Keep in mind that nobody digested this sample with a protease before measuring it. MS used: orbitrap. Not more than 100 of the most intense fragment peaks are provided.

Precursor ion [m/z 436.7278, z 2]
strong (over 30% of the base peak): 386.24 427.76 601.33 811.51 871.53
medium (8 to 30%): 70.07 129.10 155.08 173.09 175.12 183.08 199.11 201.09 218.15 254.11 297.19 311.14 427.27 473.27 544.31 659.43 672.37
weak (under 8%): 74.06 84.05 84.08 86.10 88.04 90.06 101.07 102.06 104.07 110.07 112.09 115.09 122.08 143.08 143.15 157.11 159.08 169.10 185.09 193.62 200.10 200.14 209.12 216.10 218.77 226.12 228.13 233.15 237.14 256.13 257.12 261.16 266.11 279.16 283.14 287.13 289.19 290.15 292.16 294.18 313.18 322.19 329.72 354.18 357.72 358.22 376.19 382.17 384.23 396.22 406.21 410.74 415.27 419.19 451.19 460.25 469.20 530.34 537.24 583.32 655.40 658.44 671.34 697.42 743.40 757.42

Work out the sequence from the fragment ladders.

Given a precursor m/z of 436.7278 and a charge of 2+, the neutral mass equals 871.441 Da.

Take water plus a proton (19.018) as the start and read the y series from the C-terminus:
y1 90.06: +71.04 = A
y2 218.15: +128.09 = K
y3 289.19: +71.04 = A
y4 386.24: +97.05 = P
y5 473.27: +87.03 = S
y6 544.31: +71.04 = A
y7 601.33: +57.02 = G
y8 672.37: +71.04 = A
y9 743.40: +71.03 = A
Remaining mass between the last y ion and MH+: 129.05 = E

The match is EAAGASPAKA (calculated mass 871.440 Da).

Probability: 99%
Annotation: 90.06 is y1; 218.15 is y2; 289.19 is y3; 386.24 is y4; 473.27 is y5; 237.14 is y5 2+; 544.31 is y6; 601.33 is y7; 672.37 is y8; 743.40 is y9; 201.09 is b2; 200.14 is y2-H2O; 228.13 is y5-H2O 2+; 583.32 is y7-H2O; 292.16 is y7-H2O 2+; 183.08 is b2-H2O; 254.11 is b3-H2O; 311.14 is b4-H2O; 382.17 is b5-H2O; 469.20 is b6-H2O; 102.06 is a1; 173.09 is a2; 200.10 is internal AAG; 216.10 is internal GAS; 256.13 is internal ASP; 287.13 is internal AGAS; 297.19 is internal PAK; 70.07 is imm(P); 84.05 is imm(E-H2O); 84.08 is imm(K-NH3)